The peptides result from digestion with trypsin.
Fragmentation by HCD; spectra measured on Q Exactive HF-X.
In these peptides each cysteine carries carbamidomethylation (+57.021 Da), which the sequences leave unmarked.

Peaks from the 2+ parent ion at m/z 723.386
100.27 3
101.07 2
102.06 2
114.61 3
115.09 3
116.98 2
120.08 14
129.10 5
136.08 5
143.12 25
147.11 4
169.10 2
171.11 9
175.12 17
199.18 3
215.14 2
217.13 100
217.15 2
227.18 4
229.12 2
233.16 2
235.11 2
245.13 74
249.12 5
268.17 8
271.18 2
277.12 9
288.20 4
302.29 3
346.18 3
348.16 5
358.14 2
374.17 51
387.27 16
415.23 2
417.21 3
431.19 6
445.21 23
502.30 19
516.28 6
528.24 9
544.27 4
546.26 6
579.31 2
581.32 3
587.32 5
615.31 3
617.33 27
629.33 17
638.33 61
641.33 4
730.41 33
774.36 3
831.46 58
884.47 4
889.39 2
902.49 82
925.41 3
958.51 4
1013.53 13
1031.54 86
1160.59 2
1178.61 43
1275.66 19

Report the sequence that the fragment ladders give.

For the precursor at m/z 723.386 in charge state 2+, the neutral mass is 1444.757 Da.

y ladder, read from the C-terminal end, beginning with water plus a proton (19.018):
y1 175.12: +156.10 = R
y2 288.20: +113.08 = L/I
y3 387.27: +99.07 = V
y4 502.30: +115.03 = D
y5 617.33: +115.03 = D
y6 730.41: +113.08 = L/I
y7 831.46: +101.05 = T
y8 902.49: +71.03 = A
y9 1031.54: +129.05 = E
y10 1178.61: +147.07 = F
y11 1275.66: +97.05 = P
Last y ion to MH+: 170.10 = possibly A + V, or G + L/I

Stepping through the b ions from the N-terminus, beginning from a proton (1.007):
b2 171.11: +170.10 = possibly A + V, or G + L/I
b3 268.17: +97.06 = P
b5 544.27: +276.10 = possibly E + F
b6 615.31: +71.04 = A

Partial sequence: <170.10>PFEATLDDVLR. L stands for leucine or isoleucine, which have the same mass.

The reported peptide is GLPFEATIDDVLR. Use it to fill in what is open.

GL accounts for the 170.10 gap (calc. 170.106).
The whole peptide comes to 1444.756 Da, against 1444.757 measured.

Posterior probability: 0.99
Marked peaks:
imm E 102.06
imm F 120.08
a2 143.12
b2 171.11
y1 175.12
internal TI 215.14
internal PF-28 217.13
internal ID 229.12
internal PF 245.13
internal FE-28 249.12
b3 268.17
y2-17 271.18
internal FE 277.12
y2 288.20
internal FEA 348.16
internal PFE 374.17
y3 387.27
internal PFEA 445.21
y4 502.30
a5 516.28
b5 544.27
internal PFEAT 546.26
a6 587.32
b6 615.31
y5 617.33
y11-18(2+) 629.33
y11(2+) 638.33
y6 730.41
y7 831.46
y8 902.49
y9-18 1013.53
y9 1031.54
y10-18 1160.59
y10 1178.61
y11 1275.66